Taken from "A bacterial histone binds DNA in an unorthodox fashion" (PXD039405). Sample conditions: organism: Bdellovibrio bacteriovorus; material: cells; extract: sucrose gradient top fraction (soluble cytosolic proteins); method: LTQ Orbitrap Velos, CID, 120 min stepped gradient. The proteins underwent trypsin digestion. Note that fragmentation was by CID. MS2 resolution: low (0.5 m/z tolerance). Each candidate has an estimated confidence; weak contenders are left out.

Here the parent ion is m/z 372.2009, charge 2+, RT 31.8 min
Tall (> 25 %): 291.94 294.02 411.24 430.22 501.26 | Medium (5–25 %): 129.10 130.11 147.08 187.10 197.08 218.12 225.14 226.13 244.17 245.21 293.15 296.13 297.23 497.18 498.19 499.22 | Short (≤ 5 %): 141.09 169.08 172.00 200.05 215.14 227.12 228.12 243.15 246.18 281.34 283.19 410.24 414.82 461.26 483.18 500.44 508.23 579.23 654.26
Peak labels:
y1 +K: 147.08
y2 +A: 218.12
y4 +DP: 430.22
y5 +A: 501.26
b2 +EI: 243.15
y1-H2O: 129.10
y2-H2O: 200.05
y5-H2O: 483.18
b2-H2O: 225.14
b3-H2O: 296.13
b4-H2O: 411.24
b5-H2O: 508.23
b6-H2O: 579.23
a2: 215.14
a5: 498.19
First choice: EIADPAK
Estimated probability: 95%
Formula: C32H54N8O12 | Precursor mass error: +1.5 ppm | Cleavages seen: 4 of 6 | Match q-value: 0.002 | Residues the ladder does not order: E1-I2, D4-P5